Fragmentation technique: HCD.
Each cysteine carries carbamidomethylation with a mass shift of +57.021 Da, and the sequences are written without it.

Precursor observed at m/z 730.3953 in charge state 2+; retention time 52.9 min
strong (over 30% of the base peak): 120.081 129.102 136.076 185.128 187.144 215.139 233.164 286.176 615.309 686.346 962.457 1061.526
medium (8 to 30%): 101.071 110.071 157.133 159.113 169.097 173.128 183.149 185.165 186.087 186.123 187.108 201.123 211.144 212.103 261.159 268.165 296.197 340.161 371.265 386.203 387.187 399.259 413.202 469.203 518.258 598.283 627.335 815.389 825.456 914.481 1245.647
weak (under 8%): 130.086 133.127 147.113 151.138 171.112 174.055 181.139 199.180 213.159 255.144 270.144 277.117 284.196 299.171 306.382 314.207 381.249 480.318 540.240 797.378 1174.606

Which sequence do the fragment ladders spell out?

Precursor record: m/z 730.3953 | charge 2+ | neutral mass 1458.776 Da.

Start at 19.018 (water plus a proton) and follow the y series from the C-terminus:
y1 147.113: +128.095 = K
y(n) 518.258: +371.145 = a gap that this step does not resolve
y(n) 615.309: +97.051 = P
y(n) 686.346: +71.037 = A
y(n) 815.389: +129.043 = E
y(n) 962.457: +147.068 = F
y(n) 1061.526: +99.069 = V
y(n) 1174.606: +113.080 = L/I
y(n) 1245.647: +71.041 = A
Final y -> MH+: 214.14 = a gap (could be L/I + T, in either order)

Start at 1.007 (a proton) and follow the b series from the N-terminus:
b2 215.139: +214.132 = a gap (could be L/I + T, in either order)
b3 286.176: +71.037 = A
b4 399.259: +113.083 = L/I

So far the sequence reads [214.132]ALVFEAP[371.145]K, with masses in place of the unread parts. Each L may be isoleucine.

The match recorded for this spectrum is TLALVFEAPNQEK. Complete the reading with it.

- TL: calculated 214.132, observed 214.132
- NQE: calculated 371.144, observed 371.145
Total: 1458.772 Da calculated, 1458.776 Da from the precursor.

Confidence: confident
Marked peaks:
| m/z | ion |
|---|---|
| 101.071 | immonium Q |
| 120.081 | immonium F |
| 129.102 | y1-H2O |
| 130.086 | y1-NH3 |
| 147.113 | y1 |
| 157.133 | int. LA-CO |
| 169.097 | int. AP |
| 185.128 | int. LA |
| 185.165 | int. LV-CO |
| 187.144 | a2 |
| 212.103 | int. PN |
| 213.159 | int. LV |
| 215.139 | b2 |
| 268.165 | b3-H2O |
| 277.117 | int. FE |
| 284.196 | int. ALV |
| 286.176 | b3 |
| 340.161 | int. PNQ |
| 371.265 | a4 |
| 381.249 | b4-H2O |
| 386.203 | y3-H2O |
| 387.187 | y3-NH3 |
| 399.259 | b4 |
| 469.203 | int. PNQE |
| 480.318 | b5-H2O |
| 518.258 | y4 |
| 598.283 | y5-NH3 |
| 615.309 | y5 |
| 686.346 | y6 |
| 797.378 | y7-H2O |
| 815.389 | y7 |
| 962.457 | y8 |
| 1061.526 | y9 |
| 1174.606 | y10 |
| 1245.647 | y11 |